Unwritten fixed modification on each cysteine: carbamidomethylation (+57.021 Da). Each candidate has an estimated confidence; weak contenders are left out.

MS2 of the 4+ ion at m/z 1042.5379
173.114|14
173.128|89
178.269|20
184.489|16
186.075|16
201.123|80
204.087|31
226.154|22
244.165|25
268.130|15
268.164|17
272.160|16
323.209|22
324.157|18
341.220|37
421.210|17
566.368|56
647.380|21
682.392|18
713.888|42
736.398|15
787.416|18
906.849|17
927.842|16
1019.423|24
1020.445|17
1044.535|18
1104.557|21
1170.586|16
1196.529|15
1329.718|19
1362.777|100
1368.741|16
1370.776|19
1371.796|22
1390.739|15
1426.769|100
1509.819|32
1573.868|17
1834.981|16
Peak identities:
a2	173.128
b2	201.123
internal KP	226.154
a3	244.165
internal VAP	268.164
b3	272.160
internal PPK	323.209
internal PPE	324.157
internal LLGG	341.220
internal PPPE	421.210
y12^2	713.888
y6	736.398
y13^2	787.416
y9	1104.557
y11	1329.718
y12-64	1362.777
y25^2	1390.739
y12	1426.769
Shortlist: {"TVAPSTCSKPTCPPPELLGGPSVFIFPPKPK(fo)DTLM(ox)ISR": "30%"}

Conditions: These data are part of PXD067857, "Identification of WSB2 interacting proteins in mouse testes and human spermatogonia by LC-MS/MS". Species in the dataset: Homo sapiens and Mus musculus. Sample conditions: material: spermatogonia cell line lysate; treatment: anti-WSB2 pull-down. Digested with trypsin. Instrument = Orbitrap Fusion Lumos. Fragment m/z values are singly charged equivalents where a charge could be assigned, and as recorded otherwise.